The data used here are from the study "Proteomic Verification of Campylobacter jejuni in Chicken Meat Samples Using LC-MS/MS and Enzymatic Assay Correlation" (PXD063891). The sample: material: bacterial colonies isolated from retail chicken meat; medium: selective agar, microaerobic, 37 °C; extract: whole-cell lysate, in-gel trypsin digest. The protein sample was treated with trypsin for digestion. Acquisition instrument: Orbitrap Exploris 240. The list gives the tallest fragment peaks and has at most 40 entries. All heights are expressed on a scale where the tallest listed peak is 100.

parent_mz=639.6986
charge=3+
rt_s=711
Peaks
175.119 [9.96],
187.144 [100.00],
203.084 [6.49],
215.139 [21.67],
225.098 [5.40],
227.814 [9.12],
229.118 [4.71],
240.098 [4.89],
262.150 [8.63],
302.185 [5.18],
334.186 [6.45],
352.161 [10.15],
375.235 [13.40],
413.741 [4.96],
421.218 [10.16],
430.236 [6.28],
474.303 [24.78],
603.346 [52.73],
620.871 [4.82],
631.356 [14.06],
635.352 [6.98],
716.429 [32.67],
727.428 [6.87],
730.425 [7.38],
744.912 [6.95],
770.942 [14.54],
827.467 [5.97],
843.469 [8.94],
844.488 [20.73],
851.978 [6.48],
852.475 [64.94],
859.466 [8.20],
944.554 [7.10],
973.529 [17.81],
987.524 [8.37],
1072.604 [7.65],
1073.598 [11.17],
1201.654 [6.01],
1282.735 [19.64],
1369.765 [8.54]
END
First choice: TLPVHSPIVEQIEVLSR
Confidence: 0.99
Alternative assignments: none
Mods: none | Chemical formula: C86H145N23O26 | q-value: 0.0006 | Observed mass: 1916.074 Da
Labelled peaks:
- a2, 187.144
- y5, 603.346
- y6, 716.429
- y4, 474.303
- b2, 215.139
- y7, 844.488
- y11, 1282.735
- y8, 973.529
- PVHSPI internal, 631.356
- y3, 375.235
- b10, 1073.598
- PVHS internal, 421.218
- y1, 175.119
- y15-NH3^2+, 843.469
- y2, 262.150
- y12, 1369.765
- y9, 1072.604
- b9, 944.554
- b6, 635.352
- y13-H2O^2+, 744.912
- y15^2+, 851.978
- PVH internal, 334.186
- b11, 1201.654
- HS internal, 225.098
- y7-H2O^2+, 413.741
- VE internal, 229.118